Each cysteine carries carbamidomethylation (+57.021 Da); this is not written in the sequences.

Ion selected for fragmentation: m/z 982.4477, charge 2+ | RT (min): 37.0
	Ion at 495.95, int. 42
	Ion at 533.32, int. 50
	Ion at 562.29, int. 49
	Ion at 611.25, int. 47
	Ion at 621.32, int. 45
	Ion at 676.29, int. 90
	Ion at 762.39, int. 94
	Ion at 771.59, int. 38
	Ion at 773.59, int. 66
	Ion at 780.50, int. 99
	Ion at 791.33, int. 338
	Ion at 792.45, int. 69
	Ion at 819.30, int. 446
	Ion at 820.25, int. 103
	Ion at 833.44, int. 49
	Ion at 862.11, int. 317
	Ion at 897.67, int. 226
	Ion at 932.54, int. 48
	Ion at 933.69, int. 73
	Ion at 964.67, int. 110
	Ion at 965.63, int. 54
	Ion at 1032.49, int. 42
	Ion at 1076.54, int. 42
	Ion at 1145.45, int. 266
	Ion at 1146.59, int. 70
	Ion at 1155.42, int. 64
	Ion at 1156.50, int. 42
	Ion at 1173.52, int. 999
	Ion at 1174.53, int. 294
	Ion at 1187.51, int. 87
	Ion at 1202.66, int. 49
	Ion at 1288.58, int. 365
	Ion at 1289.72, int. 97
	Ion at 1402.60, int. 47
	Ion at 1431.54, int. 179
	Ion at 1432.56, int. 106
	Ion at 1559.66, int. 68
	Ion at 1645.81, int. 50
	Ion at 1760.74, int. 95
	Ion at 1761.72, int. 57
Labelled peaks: 533.32 [b5] | 562.29 [y5] | 676.29 [b6] | 762.39 [y7] | 780.50 [y15++] | 791.33 [b7] | 792.45 [b7 isotope] | 819.30 [y8] | 820.25 [y8 isotope] | 862.11 [y16++] | 897.67 [y17++] | 932.54 [y9] | 1032.49 [b10] | 1076.54 [y11] | 1145.45 [b11] | 1146.59 [b11 isotope] | 1155.42 [y12-H2O] | 1173.52 [y12] | 1174.53 [y12 isotope] | 1202.66 [b12] | 1288.58 [y13] | 1289.72 [y13 isotope] | 1402.60 [b14] | 1431.54 [y14] | 1432.56 [y14 isotope] | 1559.66 [y15] | 1645.81 [b16] | 1760.74 [b17] | 1761.72 [b17 isotope]
Likeliest peptide: GIAYQE(me)DPSGLGGE(me)NEDGK
Reliability: 85%
Runners-up: none close
Mods: methylation on E6 and methylation on E14
Elemental formula: C82H126N22O34
Monoisotopic mass: 1962.8807 Da
Precursor error: +0.1 ppm
Share of listed intensity explained: 88%
Cleavages seen: 13 of 18
Precursor neutral mass: 1962.881 Da
Stretches of unproven order: G1-I2, S9-G10, G13-E14, N15-E16, G18-K19

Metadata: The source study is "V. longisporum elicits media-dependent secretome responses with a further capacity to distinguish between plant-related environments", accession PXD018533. The sample material stems from Verticillium longisporum. Sample conditions: strain: Vl43; material: culture supernatant (exoproteome); medium: simulated xylem medium; time: 4 days in test medium after 4 days pre-culture. Digested with trypsin. Instrument: LTQ Orbitrap Velos; fragmentation: CID. Low-resolution MS/MS; allow 0.5 m/z on fragment masses.